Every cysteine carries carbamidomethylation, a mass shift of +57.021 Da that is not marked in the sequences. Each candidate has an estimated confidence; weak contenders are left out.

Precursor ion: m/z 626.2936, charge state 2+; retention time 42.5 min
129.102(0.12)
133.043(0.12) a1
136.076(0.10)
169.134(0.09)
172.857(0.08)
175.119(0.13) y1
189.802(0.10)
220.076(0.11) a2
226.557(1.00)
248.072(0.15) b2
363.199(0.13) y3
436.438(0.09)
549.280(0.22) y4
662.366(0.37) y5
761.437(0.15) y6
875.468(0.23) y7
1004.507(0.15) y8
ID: CSENVIWSTR
Confidence in the match: 0.99
Calculated mass: 1250.5714 Da | Mass error: +1.0 ppm | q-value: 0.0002 | Order taken from the database: C1-S2, S8-T9

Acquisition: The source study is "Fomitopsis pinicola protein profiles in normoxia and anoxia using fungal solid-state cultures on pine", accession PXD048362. Sampled organism(s): Fomitopsis pinicola. The sample was digested using trypsin. Note that the instrument was Orbitrap Exploris 480.